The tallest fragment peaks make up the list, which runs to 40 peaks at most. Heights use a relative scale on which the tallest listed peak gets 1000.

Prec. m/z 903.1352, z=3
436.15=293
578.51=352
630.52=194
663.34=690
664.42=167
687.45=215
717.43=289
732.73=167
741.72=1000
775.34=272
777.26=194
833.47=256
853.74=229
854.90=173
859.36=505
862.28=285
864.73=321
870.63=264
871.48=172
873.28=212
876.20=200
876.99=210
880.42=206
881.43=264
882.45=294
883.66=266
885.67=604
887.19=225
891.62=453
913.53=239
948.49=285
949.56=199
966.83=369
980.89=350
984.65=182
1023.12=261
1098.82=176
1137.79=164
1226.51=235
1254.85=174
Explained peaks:
436.15,y3
663.34,y5
833.47,y7
948.49,y8
1226.51,y10
777.26,y13(2+)
862.28,y15(2+)
630.52,b4
717.43,b5
913.53,b7
984.65,b8
578.51,b10(2+)
1254.85,b11
741.72,b13(2+)
880.42,b15(2+)
966.83,b17(2+)
1023.12,b18(2+)
664.42,y5 isotope
949.56,y8 isotope
Potential peptides: {"(tmt)-SVLTSPVANGVNLDYDGLGK(ac)TC(cam)R": "99%"}
Mods: a TMT 6/10/11-plex tag on the N-terminus, acetylation on K20 and carbamidomethylation on C22 | Molecular formula: C113[13C]4H192N31[15N]O39S | Monoisotopic mass: 2706.3850 Da | Share of listed intensity explained: 51% | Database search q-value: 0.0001 | Protein: Lysine-specific demethylase 2A (KDM2A, Q9Y2K7) | Precursor neutral mass: 2706.384 Da

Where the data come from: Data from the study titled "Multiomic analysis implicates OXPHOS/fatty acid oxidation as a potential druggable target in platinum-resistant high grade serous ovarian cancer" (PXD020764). Sample organism: Homo sapiens. Sample details: material: cells; health: high grade serous ovarian cancer; extract: acetyl-lysine peptide enrichment (acetylome); multiplexed conditions: cell line pairs (platinum-sensitive and resistant), carboplatin 8 h, 24 h or vehicle, plus bridge channel. Protein cleavage by trypsin. Setup: Orbitrap Fusion, CID. Fragment masses are of low resolution, good to about 0.5 m/z.